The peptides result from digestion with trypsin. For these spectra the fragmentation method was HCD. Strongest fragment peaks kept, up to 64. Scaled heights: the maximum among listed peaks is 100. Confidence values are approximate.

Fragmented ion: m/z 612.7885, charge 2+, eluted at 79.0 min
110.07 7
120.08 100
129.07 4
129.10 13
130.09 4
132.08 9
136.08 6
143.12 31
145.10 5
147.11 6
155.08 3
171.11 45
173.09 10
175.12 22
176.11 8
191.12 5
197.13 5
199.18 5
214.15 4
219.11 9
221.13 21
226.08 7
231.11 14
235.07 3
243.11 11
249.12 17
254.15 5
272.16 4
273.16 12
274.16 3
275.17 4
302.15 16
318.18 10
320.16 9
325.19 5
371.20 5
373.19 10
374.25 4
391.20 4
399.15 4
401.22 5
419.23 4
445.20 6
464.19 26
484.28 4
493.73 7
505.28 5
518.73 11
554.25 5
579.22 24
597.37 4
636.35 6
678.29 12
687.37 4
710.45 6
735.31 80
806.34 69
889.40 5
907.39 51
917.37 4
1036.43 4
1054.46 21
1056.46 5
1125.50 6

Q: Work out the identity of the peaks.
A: 175.12 y1, 464.19 y3, 579.22 y4, 678.29 y5, 735.31 y6, 806.34 y7, 907.39 y8, 1054.46 y9, 1125.50 y10, 171.11 b2, 318.18 b3, 419.23 b4, 445.20 y8-H2O++, 518.73 y9-H2O++, 554.25 y10-H2O++, 401.22 b4-H2O, 143.12 a2, 129.07 int AG, 145.10 int TA-CO, 155.08 int TA-H2O, 173.09 int TA, 191.12 int AF-CO, 219.11 int AF, 221.13 int FT-CO, 231.11 int FT-H2O, 249.12 int FT, 302.15 int AFT-H2O, 320.16 int AFT, 391.20 int AFTA, 120.08 F immonium

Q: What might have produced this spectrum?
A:
1. VAFTAGVDC(+57.02)ER, probability 0.99

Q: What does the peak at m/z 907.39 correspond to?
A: The ion y8 accounts for m/z 907.39: the last 8 residues (TAGVDCER), charge 1+.

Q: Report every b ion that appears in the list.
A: b2, b3 and b4.